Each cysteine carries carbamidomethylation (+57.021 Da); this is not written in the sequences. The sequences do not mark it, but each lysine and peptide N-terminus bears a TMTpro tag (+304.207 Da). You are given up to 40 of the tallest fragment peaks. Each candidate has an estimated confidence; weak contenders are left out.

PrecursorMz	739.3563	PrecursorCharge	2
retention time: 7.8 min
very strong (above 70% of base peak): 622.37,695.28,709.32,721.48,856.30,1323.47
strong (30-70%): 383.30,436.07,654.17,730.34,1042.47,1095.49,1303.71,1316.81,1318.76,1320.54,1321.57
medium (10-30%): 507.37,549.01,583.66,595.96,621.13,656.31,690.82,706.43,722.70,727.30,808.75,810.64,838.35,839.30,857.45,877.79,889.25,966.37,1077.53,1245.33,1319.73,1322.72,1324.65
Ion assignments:
ion	m/z
b3	622.37
y8	856.30
b8	1095.49
b10	1303.71
b1	436.07
y3	383.30
precursor-H2O++	730.34
y10	1042.47
y8-NH3	839.30
y6	656.31
b7	966.37
y8 iso1	857.45
b8-H2O	1077.53
y8-H2O	838.35
y7	727.30
b2	507.37
Potential peptides:
- MADEAGSEAHR [almost certain]
Modifications: only the fixed ones
Calculated mass: 1476.6952 Da
Error: +1.9 ppm
Explained intensity: 45%
Bonds covered: 8 of 10
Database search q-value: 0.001
Observed mass: 1476.698 Da
Order not fixed by the main ion series: G6-S7, A9-H10

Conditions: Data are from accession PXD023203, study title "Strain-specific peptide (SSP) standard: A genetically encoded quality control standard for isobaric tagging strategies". Taxonomy: Mus musculus. Experimental condition: material: liver; mixed channels: liver from 8 mouse strains (129S1/SvImJ, A/J, C57BL/6J, CAST/EiJ, NOD/ShiLtJ, NZO/HlLtJ, PWK/PhJ, WSB/EiJ). Digestion was done with trypsin. Acquired on Orbitrap Eclipse with CID. Low-resolution MS/MS; allow 0.5 m/z on fragment masses.